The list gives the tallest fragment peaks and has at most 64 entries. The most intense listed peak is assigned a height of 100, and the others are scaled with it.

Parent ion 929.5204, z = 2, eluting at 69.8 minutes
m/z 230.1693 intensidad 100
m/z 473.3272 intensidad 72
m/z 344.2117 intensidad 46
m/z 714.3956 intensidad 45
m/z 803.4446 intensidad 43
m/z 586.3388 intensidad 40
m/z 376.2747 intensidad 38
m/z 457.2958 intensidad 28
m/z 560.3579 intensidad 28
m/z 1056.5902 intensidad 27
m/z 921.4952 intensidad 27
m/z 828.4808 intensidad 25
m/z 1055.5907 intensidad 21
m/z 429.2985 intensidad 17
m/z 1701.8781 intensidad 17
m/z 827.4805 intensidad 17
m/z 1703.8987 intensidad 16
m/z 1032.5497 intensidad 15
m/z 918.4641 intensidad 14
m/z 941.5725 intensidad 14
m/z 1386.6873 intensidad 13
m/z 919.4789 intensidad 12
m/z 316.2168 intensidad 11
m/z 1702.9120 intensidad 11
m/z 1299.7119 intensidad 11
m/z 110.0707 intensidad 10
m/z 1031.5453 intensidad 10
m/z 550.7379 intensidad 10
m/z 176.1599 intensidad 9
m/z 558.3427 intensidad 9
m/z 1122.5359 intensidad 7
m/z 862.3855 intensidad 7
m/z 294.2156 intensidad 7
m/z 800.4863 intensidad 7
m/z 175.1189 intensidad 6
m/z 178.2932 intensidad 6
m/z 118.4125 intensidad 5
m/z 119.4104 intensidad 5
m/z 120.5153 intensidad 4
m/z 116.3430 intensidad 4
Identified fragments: 376.27 is y1, 473.33 is y2, 560.36 is y3, 803.44 is y6, 918.46 is y7, 1031.55 is y8, 344.21 is b1, 457.30 is b2, 586.34 is b3, 714.40 is b4, 827.48 is b5, 1055.59 is b7, 316.22 is a1, 429.30 is a2, 558.34 is a3, 230.17 is cleaved tag, 1056.59 is b7 isotope
Ranking:
1. [+229.1629]-NLEQILN[+0.9840]GGESPK[+229.1629] - 99%
Error: +0.7 ppm
Share of listed intensity explained: 70%
Cleavages seen: 10 of 12
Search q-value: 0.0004
Stretches of unproven order: G8-E10

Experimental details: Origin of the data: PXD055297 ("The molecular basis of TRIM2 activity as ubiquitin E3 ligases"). Species listed for the study: Homo sapiens and Mus musculus. Recorded for this sample: method: TMT isobaric labelling, high pH reversed-phase fractionation, nanoLC-MS/MS DDA; fraction: fraction 11. Peptides were generated by digestion with trypsin. Frag. method: HCD.